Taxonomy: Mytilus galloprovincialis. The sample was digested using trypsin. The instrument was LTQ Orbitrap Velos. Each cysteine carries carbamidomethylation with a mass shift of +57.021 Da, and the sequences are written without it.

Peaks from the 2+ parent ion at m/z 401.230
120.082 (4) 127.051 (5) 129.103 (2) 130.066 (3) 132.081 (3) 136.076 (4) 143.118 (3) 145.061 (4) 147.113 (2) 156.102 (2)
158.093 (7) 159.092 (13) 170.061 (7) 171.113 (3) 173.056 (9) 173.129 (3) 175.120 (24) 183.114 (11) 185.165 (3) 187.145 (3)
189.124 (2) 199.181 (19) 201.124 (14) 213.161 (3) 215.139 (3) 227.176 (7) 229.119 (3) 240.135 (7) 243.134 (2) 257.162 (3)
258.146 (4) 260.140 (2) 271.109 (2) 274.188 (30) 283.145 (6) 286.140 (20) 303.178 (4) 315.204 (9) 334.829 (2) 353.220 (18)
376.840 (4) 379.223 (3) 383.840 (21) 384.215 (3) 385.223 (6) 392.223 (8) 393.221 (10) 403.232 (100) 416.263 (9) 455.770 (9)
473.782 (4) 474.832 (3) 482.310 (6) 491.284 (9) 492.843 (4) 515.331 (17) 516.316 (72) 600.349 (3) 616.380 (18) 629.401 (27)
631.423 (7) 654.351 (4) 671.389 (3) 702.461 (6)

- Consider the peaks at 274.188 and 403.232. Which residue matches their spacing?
  Observed difference: 129.044. Matching residue: glutamate (E). Residue mass: 129.043.

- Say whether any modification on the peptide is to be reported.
  Negative.

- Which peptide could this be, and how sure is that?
  GDLIEVR
Chance of being right: 95%

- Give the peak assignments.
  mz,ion
403.232,y3
516.316,y4
274.188,y2
629.401,y5
175.120,y1
286.140,b3
199.181,internal LI-CO
201.124,internal DL-CO
173.056,b2
315.204,y5^2+
392.223,prec-H2O^2+
158.093,y1-NH3
227.176,internal LI
385.223,y3-H2O
145.061,a2
258.146,a3
229.119,internal DL
215.139,internal IE-CO
257.162,y2-NH3
243.134,internal IE

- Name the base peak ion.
  At m/z 403.232: y3, corresponding to the last 3 residues (EVR), charge 1+.

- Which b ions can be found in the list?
  b2 and b3.

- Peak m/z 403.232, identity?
  The peak at m/z 403.232 belongs to y3, i.e. the last 3 residues (EVR), charge 1+.